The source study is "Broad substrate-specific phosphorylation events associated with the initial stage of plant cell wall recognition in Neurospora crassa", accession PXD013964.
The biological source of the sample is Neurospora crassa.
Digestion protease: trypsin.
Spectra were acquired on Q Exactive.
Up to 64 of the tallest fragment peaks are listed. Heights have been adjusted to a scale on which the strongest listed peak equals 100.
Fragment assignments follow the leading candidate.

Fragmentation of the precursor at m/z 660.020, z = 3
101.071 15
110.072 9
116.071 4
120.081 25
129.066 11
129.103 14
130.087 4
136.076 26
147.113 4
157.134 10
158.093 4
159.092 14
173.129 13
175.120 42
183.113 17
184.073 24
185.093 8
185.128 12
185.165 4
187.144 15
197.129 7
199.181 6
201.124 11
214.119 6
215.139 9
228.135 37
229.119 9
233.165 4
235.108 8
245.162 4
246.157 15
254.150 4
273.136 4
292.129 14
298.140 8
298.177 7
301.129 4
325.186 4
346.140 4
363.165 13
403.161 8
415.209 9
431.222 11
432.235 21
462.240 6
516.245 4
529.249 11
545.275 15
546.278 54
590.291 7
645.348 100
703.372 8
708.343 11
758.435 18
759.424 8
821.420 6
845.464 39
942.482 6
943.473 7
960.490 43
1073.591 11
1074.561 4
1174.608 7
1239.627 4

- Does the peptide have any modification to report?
  No modifications to list.

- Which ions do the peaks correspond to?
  {"a2": 101.071, "b2": 129.066, "Imm-Y": 136.076, "int(AL-CO)": 157.134, "y1-NH3": 158.093, "Imm-W": 159.092, "int(SI-CO)": 173.129, "y1": 175.120, "int(SI-H2O)": 183.113, "int(AL)": 185.128, "int(LT-CO)": 187.144, "int(LT-H2O)": 197.129, "int(SI)": 201.124, "int(VN)": 214.119, "int(LT)": 215.139, "b3": 228.135, "int(LD)": 229.119, "int(YA)": 235.108, "y2": 246.157, "int(NW-CO)": 273.136, "int(QY)": 292.129, "int(NW)": 301.129, "int(QYA)": 363.165, "y3-NH3": 415.209, "y3": 432.235, "y4-NH3": 529.249, "y4": 546.278, "b6": 590.291, "y5": 645.348, "b7": 703.372, "y6": 758.435, "y7": 845.464, "y8-H2O": 942.482, "y8-NH3": 943.473, "y8": 960.490, "y9": 1073.591, "y10": 1174.608}

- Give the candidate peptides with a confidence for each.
  GAVQYALTTLDSIVNWAR
Conf.: 99%

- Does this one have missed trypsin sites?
  Zero missed sites.

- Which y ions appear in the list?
  y1, y2, y3, y4, y5, y6, y7, y8, y9 and y10.